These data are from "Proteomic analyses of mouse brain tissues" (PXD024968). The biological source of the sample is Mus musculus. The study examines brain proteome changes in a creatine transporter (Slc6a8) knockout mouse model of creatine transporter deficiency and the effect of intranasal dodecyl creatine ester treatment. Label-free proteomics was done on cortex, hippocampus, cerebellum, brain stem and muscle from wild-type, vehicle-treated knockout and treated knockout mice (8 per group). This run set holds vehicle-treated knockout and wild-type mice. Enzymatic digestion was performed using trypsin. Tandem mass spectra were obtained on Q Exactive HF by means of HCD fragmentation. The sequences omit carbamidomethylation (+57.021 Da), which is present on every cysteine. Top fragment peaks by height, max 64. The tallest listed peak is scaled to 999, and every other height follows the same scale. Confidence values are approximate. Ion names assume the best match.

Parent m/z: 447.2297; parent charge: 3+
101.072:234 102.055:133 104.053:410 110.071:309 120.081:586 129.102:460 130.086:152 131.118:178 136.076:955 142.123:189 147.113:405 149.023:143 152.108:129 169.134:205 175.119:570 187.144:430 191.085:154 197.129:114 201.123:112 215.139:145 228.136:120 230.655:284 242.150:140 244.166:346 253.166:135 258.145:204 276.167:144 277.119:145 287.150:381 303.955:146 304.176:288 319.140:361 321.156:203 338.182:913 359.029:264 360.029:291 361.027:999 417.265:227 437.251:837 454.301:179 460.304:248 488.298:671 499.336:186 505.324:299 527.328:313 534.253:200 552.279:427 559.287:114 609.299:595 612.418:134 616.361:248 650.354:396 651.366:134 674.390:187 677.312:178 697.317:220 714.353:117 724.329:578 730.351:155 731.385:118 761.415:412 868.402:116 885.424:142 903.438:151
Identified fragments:
175.12: y1
338.18: y2
437.25: y3
552.28: y4
609.30: y5
724.33: y6
304.18: b2
417.27: b3
488.30: b4
616.36: b5
731.39: b6
903.44: b8
321.16: y2-17
287.15: b2-17
714.35: b6-17
885.42: b8-18
460.30: a4
101.07: Imm-Q
120.08: Imm-F
136.08: Imm-Y
Proposed sequence: FRLAQDGDVYR
Match probability: 0.99
Close rivals: n/a
Formula: C59H90N18O18 | Calculated monoisotopic mass: 1338.6680 Da | Backbone bonds with an ion: 9 of 10 | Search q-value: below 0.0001 | Species: Mus musculus | Neutral mass: 1338.667 Da | Residues whose order the peaks leave open: F1-R2